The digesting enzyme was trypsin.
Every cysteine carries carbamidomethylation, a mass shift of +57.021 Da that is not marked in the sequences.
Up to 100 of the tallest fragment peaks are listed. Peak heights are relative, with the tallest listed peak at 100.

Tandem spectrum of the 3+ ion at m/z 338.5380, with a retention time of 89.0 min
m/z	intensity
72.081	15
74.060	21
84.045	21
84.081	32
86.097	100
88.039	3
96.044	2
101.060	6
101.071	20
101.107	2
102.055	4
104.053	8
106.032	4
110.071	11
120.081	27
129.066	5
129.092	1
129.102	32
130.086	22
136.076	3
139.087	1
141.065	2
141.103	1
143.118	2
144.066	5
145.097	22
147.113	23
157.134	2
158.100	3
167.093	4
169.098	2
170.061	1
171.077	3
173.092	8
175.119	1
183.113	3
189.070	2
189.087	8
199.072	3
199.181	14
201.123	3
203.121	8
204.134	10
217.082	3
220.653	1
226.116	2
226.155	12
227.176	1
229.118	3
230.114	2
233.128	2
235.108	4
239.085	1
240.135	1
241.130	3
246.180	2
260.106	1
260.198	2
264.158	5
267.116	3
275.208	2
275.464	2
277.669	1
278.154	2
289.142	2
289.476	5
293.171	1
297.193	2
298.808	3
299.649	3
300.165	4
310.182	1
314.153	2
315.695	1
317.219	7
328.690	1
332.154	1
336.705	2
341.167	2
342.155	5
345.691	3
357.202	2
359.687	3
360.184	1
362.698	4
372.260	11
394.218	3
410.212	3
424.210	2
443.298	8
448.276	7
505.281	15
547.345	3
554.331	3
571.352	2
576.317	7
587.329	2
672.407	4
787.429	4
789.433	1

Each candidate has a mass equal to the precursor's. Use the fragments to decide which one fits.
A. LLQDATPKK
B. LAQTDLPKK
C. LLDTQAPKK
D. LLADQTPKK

Candidate C: LLDTQAPKK. b and y ions matched in the spectrum: 7 for A, 4 for B, 11 for C and 7 for D.

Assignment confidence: 99%
Labelled peaks: 74.06 (y1 2+), 84.05 (immonium Q-NH3), 84.08 (immonium K-NH3), 86.10 (immonium L/I), 88.04 (immonium D), 101.07 (immonium Q), 101.11 (immonium K), 129.10 (y1-H2O), 130.09 (y1-NH3), 147.11 (y1), 199.18 (a2), 227.18 (b2), 275.21 (y2), 277.67 (y5-NH3 2+), 297.19 (internal-APK), 336.71 (y6 2+), 372.26 (y3), 394.22 (y7 2+), 443.30 (y4), 554.33 (y5-NH3), 571.35 (y5), 672.41 (y6), 787.43 (y7)